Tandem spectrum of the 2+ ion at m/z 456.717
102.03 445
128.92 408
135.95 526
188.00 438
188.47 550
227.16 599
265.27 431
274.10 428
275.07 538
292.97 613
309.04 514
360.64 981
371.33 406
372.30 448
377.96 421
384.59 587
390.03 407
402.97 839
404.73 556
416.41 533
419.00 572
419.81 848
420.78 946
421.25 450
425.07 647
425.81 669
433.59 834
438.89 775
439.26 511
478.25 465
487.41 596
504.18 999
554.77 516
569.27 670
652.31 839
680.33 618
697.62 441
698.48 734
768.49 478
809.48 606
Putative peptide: NTQYMQK 0.90
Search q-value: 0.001
Protein: Regulatory protein ArsR (Nmar_1628, A9A646)
Observed mass: 911.419 Da
Residues whose order the peaks leave open: N1-Q3, Y4-M5, Q6-K7
Ion assignments: 275.07 is y(2) | 569.27 is y(4) | 188.00 is a(2) | 135.95 is imm. Y

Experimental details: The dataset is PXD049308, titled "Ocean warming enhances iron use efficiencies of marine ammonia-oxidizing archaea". The sample comes from Nitrosopumilus maritimus SCM1. Sample details: strain: SCM1; material: whole cells; medium: trace metal clean medium with 1 mM ammonia. enzyme=trypsin. Instrument used: Orbitrap Fusion. Fragment m/z values are accurate only to about 0.5.